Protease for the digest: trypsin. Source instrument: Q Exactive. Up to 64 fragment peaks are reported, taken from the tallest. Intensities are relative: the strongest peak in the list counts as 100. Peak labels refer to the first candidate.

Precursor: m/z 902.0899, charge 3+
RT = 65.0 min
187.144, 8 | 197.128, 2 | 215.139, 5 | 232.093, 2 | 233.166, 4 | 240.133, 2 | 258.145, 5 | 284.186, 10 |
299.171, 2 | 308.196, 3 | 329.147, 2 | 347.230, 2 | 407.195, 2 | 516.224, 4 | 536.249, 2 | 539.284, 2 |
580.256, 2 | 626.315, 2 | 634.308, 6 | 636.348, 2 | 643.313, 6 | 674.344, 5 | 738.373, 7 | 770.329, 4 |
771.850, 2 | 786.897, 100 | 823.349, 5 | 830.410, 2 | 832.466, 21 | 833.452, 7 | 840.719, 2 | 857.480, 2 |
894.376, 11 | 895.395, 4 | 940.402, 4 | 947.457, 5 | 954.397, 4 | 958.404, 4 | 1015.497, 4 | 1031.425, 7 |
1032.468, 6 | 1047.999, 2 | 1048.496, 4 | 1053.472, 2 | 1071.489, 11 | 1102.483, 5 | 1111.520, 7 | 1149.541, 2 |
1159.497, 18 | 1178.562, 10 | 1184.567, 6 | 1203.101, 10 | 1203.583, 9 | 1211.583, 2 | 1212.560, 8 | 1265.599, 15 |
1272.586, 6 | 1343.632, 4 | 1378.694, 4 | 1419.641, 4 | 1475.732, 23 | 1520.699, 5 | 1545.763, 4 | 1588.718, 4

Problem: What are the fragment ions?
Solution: 407.195 = y3; 823.349 = y6; 894.376 = y7; 1031.425 = y8; 516.224 = y8^2+; 1102.483 = y9; 1159.497 = y10; 580.256 = y10^2+; 1272.586 = y11; 1419.641 = y12; 1520.699 = y13; 1047.999 = y18^2+; 840.719 = y22^3+; 299.171 = b3; 770.329 = b7; 958.404 = b9; 1071.489 = b10; 536.249 = b10^2+; 1184.567 = b11; 643.313 = b12^2+; 1545.763 = b14; 1149.541 = b21^2+; 258.145 = y2-H2O; 940.402 = b9-H2O; 1053.472 = b10-H2O; 634.308 = b12-H2O^2+; 1048.496 = y18^2+ isotope

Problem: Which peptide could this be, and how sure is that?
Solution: AINSSHC(cam)STIITFIGAHAC(cam)QQMEK - 99%